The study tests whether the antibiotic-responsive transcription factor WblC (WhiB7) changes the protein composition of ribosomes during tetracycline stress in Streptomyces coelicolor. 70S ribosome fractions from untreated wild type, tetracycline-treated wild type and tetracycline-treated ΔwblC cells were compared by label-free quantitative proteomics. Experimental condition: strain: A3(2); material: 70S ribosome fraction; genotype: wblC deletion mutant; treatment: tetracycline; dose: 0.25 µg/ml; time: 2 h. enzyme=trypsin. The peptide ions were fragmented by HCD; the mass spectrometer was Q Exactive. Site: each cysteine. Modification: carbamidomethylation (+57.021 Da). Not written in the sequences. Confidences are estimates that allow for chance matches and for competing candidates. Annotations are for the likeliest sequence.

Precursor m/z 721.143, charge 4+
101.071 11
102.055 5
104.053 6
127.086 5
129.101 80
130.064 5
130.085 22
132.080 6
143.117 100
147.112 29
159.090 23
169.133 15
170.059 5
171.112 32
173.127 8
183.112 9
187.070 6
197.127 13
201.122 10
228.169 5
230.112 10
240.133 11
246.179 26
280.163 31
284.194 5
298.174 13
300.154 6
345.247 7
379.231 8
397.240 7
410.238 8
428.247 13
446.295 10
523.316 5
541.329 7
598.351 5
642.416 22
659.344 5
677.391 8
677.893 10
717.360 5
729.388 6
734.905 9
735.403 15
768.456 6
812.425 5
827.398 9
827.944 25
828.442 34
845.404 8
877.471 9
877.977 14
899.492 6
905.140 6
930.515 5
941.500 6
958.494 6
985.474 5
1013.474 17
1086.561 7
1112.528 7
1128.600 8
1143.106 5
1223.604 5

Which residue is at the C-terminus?
Lysine, symbol K.

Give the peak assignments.
101.071 = immonium Q, 102.055 = immonium E, 104.053 = immonium M, 129.101 = y(1)-H2O, 130.085 = y(1)-NH3, 143.117 = a(2), 147.112 = y(1), 159.090 = immonium W, 169.133 = VP-CO internal, 171.112 = b(2), 173.127 = y(3) 2+, 183.112 = VT-H2O internal, 187.070 = GE internal, 197.127 = VP internal, 201.122 = VT internal, 228.169 = y(2)-H2O, 230.112 = TQ internal, 246.179 = y(2), 280.163 = PVT-H2O internal, 284.194 = b(3), 298.174 = PVT internal, 300.154 = LGE internal, 345.247 = y(3), 397.240 = VPVT internal, 428.247 = LGEK internal, 446.295 = y(4), 598.351 = b(6), 642.416 = y(6), 677.391 = y(12) 2+, 677.893 = y(12) 2+ isotope, 734.905 = y(13) 2+, 735.403 = y(13) 2+ isotope, 768.456 = b(8), 827.944 = y(14) 2+, 828.442 = y(14) 2+ isotope, 877.471 = y(15) 2+, 877.977 = y(15) 2+ isotope, 899.492 = b(9), 941.500 = y(16) 2+, 1128.600 = b(11)

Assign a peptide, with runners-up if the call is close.
GILGEKLGMTQVWDENNRVVPVTVVK
Confidence: secure

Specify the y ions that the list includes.
y1, y2, y3, y4, y6, y12, y13, y14, y15 and y16.

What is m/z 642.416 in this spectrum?
At m/z 642.416 the ion is y(6), which denotes the last 6 residues (PVTVVK), charge 1+.

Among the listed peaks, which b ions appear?
b2, b3, b6, b8, b9 and b11.

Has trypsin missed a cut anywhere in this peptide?
2 in total, after K6 and R18.